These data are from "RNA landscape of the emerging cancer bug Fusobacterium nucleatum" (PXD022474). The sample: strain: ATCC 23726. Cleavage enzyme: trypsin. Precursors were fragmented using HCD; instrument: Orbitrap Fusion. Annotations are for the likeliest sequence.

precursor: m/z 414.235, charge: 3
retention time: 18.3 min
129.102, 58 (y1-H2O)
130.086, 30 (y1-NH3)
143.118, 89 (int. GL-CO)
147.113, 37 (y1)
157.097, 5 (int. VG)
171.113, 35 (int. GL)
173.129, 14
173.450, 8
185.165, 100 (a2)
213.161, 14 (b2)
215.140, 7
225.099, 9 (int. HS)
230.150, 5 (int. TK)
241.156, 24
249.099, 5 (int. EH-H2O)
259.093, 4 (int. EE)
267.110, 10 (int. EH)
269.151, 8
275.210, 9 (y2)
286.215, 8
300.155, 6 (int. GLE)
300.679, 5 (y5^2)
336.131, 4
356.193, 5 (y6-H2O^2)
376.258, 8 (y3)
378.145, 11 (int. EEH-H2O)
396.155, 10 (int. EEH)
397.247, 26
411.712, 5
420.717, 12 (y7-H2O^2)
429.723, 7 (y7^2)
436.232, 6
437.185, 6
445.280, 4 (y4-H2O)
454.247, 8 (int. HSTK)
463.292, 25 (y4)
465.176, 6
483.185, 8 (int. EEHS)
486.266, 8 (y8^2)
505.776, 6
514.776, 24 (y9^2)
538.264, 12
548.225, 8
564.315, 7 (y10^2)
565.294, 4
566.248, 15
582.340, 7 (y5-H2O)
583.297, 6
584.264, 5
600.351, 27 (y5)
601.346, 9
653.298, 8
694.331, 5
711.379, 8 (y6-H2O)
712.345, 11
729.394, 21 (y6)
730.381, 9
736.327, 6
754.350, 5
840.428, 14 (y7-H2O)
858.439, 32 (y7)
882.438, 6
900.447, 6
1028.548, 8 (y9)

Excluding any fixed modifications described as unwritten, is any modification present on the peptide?
No reportable modification.

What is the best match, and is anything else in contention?
LVGLEEHSTKK
Match probability: 99%
Lower-ranked matches: none